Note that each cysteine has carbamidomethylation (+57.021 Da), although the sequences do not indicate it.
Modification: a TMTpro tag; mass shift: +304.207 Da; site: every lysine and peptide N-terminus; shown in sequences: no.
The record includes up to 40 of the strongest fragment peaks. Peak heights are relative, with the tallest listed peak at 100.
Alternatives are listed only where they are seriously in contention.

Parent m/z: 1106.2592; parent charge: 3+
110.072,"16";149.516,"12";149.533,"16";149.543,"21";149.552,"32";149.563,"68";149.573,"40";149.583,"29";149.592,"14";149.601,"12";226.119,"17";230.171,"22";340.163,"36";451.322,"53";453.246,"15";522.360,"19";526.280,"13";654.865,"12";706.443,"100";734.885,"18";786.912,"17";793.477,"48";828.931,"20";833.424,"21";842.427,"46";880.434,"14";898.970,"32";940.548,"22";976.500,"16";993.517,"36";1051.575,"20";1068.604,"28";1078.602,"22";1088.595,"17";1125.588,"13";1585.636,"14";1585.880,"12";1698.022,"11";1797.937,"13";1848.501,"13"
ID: KENCPACSQLPQNIQFSPSAK
Confidence: very strong, 99%
Modified residues: only the fixed ones
Elemental formula: C125[13C]21H237N33[15N]6O43S2
Intensity explained: 49%
Protein match: NEDD8-activating enzyme E1 catalytic subunit (Uba3, Q8C878)
Species: Mus musculus
Observed mass: 3315.756 Da
Fragment matches: internal PQ = 226.119, internal PQN = 340.163, y1 = 451.322, internal LPQN = 453.246, y2 = 522.360, b6 2+ = 654.865, y4 = 706.443, b7 2+ = 734.885, y5 = 793.477, b9-H2O 2+ = 833.424, b9 2+ = 842.427, b10 2+ = 898.970, y6 = 940.548, y7-NH3 = 1051.575, y7 = 1068.604

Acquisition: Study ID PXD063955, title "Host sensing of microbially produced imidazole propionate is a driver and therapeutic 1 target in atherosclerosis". The origin of the sample is Mus musculus. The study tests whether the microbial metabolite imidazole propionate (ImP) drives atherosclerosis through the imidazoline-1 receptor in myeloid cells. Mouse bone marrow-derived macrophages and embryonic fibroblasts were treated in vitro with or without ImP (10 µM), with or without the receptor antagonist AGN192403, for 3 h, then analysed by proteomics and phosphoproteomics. Enzymatic digestion was performed using trypsin. Precursors were fragmented using HCD; instrument: Orbitrap Fusion.